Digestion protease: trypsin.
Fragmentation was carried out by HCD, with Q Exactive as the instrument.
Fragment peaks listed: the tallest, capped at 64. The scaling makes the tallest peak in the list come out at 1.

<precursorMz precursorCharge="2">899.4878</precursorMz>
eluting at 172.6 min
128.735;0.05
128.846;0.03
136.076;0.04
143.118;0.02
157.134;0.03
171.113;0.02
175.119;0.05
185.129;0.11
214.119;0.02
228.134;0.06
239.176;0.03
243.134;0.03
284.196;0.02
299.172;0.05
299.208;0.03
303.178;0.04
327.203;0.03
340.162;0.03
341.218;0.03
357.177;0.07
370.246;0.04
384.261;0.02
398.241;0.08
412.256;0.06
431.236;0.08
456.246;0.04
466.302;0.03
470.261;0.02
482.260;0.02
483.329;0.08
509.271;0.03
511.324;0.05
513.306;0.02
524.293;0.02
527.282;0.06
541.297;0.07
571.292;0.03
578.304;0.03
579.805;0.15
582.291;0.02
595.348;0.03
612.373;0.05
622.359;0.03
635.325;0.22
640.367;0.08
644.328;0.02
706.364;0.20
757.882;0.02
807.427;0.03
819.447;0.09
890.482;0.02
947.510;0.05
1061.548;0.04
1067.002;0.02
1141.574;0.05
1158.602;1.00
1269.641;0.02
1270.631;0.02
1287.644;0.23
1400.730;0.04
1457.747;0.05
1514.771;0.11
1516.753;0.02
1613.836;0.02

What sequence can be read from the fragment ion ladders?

The neutral mass is 1796.961 Da for the 2+ precursor at m/z 899.4878.

The y series goes from the C-terminus, and its starting value is water plus a proton (19.018):
y1 175.119: +156.101 = R
y2 303.178: +128.059 = Q
y3 431.236: +128.058 = Q
y4 578.304: +147.068 = F
y5 635.325: +57.021 = G
y6 706.364: +71.039 = A
y7 819.447: +113.083 = L/I
y8 947.510: +128.063 = Q
y9 1061.548: +114.038 = N
y10 1158.602: +97.054 = P
y11 1287.644: +129.042 = E
y12 1400.730: +113.086 = L/I
y13 1457.747: +57.017 = G
y14 1514.771: +57.024 = G
y15 1613.836: +99.065 = V
Remainder from the last y ion to MH+: 184.13 = perhaps A + L/I (order unknown)

Start at 1.007 (a proton) and follow the b series from the N-terminus:
b2 185.129: +184.122 = perhaps A + L/I (order unknown)
b3 284.196: +99.067 = V
b4 341.218: +57.022 = G
b5 398.241: +57.023 = G
b6 511.324: +113.083 = L/I
b7 640.367: +129.043 = E

That gives [gap 184.122]VGGLEPNQLAGFQQR; these steps do not settle the rest. L = Leu or Ile.

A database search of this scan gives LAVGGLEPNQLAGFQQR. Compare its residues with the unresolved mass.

The gap of 184.122 is LA, calculated 184.121.
The peptide's calculated mass is 1796.953 Da.

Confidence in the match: 0.99
Peak labels: 143.118 internal AV-CO | 157.134 a2+ | 171.113 internal AV | 175.119 y1+ | 185.129 b2+ | 214.119 internal VGG | 228.134 internal AVG | 243.134 internal LE | 284.196 b3+ | 303.178 y2+ | 327.203 internal VGGL | 340.162 internal PNQ | 341.218 b4+ | 357.177 internal GGLE | 370.246 a5+ | 398.241 b5+ | 431.236 y3+ | 483.329 a6+ | 511.324 b6+ | 571.292 y10-NH3++ | 578.304 y4+ | 579.805 y10++ | 612.373 a7+ | 622.359 b7-H2O+ | 635.325 y5+ | 640.367 b7+ | 644.328 y11++ | 706.364 y6+ | 757.882 y14++ | 807.427 y15++ | 819.447 y7+ | 890.482 p-H2O++ | 947.510 y8+ | 1061.548 y9+ | 1141.574 y10-NH3+ | 1158.602 y10+ | 1269.641 y11-H2O+ | 1287.644 y11+ | 1400.730 y12+ | 1457.747 y13+ | 1514.771 y14+ | 1613.836 y15+